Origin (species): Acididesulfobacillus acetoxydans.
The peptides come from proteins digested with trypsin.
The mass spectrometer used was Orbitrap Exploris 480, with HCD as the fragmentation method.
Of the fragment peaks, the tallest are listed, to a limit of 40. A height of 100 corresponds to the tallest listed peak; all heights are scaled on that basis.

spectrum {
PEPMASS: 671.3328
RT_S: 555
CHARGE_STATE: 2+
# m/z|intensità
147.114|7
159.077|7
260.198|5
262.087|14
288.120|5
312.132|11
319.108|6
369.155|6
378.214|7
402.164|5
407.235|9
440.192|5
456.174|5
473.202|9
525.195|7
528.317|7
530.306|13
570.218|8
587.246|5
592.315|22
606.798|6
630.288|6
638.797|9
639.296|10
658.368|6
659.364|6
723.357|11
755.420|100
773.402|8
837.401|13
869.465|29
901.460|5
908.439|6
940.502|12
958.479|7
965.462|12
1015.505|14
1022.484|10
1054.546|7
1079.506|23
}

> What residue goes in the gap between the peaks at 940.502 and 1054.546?
Difference 114.044, in line with asparagine (N) (residue mass 114.043).

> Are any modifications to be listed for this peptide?
No, none.

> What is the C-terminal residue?
The residue is arginine (R).

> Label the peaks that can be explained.
530.306 (y5); 658.368 (y6); 755.420 (y7); 378.214 (y7(2+)); 869.465 (y8); 940.502 (y9); 1054.546 (y10); 159.077 (b2); 288.120 (b3); 402.164 (b4); 473.202 (b5); 587.246 (b6); 456.174 (b5-17); 570.218 (b6-17)

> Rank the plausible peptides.
TGENANPQGALNR
Confidence: confident
Could also be: none
Likely interfering peptide: GGM[Oxidation]GGGANMGQM[Oxidation]LK (2+, m/z 670.80): 147.114 (y1); 260.198 (y2); 262.087 (b3); 319.108 (b4); 407.235 (y3); 592.315 (y5); 723.357 (y6); 837.401 (y7); 908.439 (y8); 965.462 (y9); 1022.484 (y10); 1079.506 (y11)